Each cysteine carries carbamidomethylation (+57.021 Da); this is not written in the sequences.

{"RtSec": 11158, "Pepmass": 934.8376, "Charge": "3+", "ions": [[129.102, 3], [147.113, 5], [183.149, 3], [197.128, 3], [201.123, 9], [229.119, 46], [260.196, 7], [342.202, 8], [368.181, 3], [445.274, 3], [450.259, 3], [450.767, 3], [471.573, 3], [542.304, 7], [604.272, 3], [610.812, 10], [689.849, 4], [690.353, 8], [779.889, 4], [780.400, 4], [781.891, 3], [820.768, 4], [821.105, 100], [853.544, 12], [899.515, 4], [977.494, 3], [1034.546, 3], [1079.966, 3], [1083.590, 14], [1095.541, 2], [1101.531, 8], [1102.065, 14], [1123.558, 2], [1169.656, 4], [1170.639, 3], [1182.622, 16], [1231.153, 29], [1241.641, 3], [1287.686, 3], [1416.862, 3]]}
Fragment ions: y1 +K (147.113), y2 +L (260.196), y8 (899.515), y8++ (450.259), y10 +PS (1083.590), y10++ (542.304), y11 +S (1170.639), y22++ (1182.622), y23++ +P (1231.153), y23+++ (821.105), y24++ +L (1287.686), b2 +VE (229.119), b3 +L (342.202), y1-H2O (129.102), a2 (201.123)
Peptide matches: {"VELPPAELVQRDVDASPSPLSVQDLK": 0.90}
Mods: none
Molecular formula: C123H204N32O42
Calculated monoisotopic mass: 2801.4811 Da
Mass error: +3.5 ppm
Protein match: SURP and G-patch domain-containing protein 1 (SUGP1, Q8IWZ8)
Protein positions: 394-419
Protein's organism: Homo sapiens
Neutral mass: 2801.491 Da

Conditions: Sample from Homo sapiens. The sample: material: colorectal tissue, microdissected cells (FFPE); clinical group: cancer. Proteins were proteolysed with trypsin. Fragmentation type: HCD.